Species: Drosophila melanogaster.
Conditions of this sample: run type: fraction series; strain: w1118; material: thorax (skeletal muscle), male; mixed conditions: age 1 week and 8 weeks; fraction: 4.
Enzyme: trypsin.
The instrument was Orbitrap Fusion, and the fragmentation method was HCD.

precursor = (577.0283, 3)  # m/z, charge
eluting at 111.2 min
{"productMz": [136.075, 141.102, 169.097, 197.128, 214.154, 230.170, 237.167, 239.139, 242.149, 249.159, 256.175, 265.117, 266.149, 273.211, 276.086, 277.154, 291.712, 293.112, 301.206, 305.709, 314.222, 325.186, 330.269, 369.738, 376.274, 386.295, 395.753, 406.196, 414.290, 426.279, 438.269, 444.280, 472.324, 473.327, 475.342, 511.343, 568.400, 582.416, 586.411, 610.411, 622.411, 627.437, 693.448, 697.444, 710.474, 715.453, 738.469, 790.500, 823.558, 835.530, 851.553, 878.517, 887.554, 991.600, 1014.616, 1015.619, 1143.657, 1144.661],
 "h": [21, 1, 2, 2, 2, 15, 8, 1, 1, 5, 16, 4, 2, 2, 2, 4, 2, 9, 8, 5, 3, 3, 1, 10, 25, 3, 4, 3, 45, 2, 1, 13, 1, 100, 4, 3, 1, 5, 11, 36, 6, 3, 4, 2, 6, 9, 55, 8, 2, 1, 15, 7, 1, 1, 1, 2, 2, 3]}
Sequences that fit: {"[TMT6plex]-ALPVQIYELPK[TMT6plex]": "confident"}
Precursor error: +2.3 ppm | Intensity explained: 82% | Observed mass: 1728.063 Da
Matched peaks: y1 +K[TMT6plex] (376.274); y2 +P (473.327); y2++ (237.167); y3 +L (586.411); y4 +E (715.453); y5 +Y (878.517); y6 +I (991.600); b1 +[TMT6plex]-A (301.206); b2 +L (414.290); b3 +P (511.343); b4 +V (610.411); b5 +Q (738.469); b6 +I (851.553); b7 +Y (1014.616); b8 +E (1143.657); y3-H2O (568.400); y4-H2O (697.444); a1 (273.211); a2 (386.295); a4 (582.416); a5 (710.474); a6 (823.558); internal-PV (197.128); internal-QI-CO (214.154); internal-QI (242.149); internal-IY-CO (249.159); internal-YE-CO (265.117); internal-IY (277.154); internal-YE (293.112); internal-PVQ (325.186); internal-IYE (406.196); internal-LPVQ (438.269); imm. Y (136.075); cleaved tag (230.170); b8 iso1 (1144.661)